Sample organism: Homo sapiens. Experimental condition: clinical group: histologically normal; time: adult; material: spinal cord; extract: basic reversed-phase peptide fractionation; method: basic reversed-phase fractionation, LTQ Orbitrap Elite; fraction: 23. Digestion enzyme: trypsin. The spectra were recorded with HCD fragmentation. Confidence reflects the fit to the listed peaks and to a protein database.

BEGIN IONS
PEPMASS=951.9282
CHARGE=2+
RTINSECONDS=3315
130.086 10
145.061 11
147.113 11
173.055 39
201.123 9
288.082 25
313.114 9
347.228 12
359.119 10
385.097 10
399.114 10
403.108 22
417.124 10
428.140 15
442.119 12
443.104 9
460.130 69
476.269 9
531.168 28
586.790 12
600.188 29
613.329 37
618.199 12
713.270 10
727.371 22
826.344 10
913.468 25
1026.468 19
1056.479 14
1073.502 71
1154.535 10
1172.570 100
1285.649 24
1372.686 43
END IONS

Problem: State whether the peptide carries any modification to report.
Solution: Yes, it bears carbamylation on the N-terminus and carbamidomethylation on C9.

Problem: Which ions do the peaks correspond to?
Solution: 147.11 = y1, 347.23 = y3, 476.27 = y4, 613.33 = y5, 727.37 = y6, 913.47 = y8, 1073.50 = y9, 1172.57 = y10, 586.79 = y10 2+, 1285.65 = y11, 1372.69 = y12, 173.06 = b1, 288.08 = b2, 403.11 = b3, 460.13 = b4, 531.17 = b5, 618.20 = b6, 130.09 = y1-NH3, 1056.48 = y9-NH3, 385.10 = b3-H2O, 442.12 = b4-H2O, 600.19 = b6-H2O, 713.27 = b7-H2O, 145.06 = a1, 201.12 = internal SI, 359.12 = internal DDGA

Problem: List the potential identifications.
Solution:
* (carb)-EDDGASIVC(cam)SVNHESLK - near certain

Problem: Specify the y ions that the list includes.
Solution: y1, y3, y4, y5, y6, y8, y9, y10, y11 and y12.

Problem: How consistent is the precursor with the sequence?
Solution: The calculated m/z comes out at 951.9285, for an error of -0.4 ppm.